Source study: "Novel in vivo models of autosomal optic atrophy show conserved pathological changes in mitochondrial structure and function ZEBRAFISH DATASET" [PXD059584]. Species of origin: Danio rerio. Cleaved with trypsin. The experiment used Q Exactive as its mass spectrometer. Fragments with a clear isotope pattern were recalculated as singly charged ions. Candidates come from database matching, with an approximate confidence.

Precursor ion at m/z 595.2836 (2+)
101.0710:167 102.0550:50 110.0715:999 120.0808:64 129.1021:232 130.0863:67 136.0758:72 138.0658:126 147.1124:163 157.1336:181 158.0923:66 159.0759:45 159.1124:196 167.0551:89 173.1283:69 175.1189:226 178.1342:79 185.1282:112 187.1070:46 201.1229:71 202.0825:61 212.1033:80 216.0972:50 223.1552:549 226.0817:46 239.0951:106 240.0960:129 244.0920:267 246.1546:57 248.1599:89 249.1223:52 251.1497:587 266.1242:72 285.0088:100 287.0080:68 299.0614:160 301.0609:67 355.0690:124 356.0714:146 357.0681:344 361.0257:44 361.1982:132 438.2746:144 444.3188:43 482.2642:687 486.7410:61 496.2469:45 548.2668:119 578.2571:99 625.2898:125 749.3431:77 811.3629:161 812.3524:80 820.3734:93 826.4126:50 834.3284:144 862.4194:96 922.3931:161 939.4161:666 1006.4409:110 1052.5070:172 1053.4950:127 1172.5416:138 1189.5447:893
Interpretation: HLQADEYASR
How sure: 0.99
Alternative assignments: -
Formula: C50H76N16O18
Theoretical neutral mass: 1188.5523 Da
Error: +0.2 ppm
Share of listed intensity explained: 39%
Backbone bonds with an ion: 6 of 9
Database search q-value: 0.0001
Protein: Synaptic vesicle glycoprotein 2C-like (LOC101884074, A0AC58IC32)
Taxon: Danio rerio
Precursor neutral mass: 1188.553 Da
Labelled peaks: immonium H 110.07; y(8) 939.42; b(2) 251.15; a(2) 223.16; y(1) 175.12; y(9) 1052.51; immonium Q 101.07; y(8)-NH3 922.39; y(7) 811.36; b(3)-H2O 361.20; y(5) 625.29; immonium Y 136.08; y(1)-NH3 158.09; immonium E 102.06; y(4) 496.25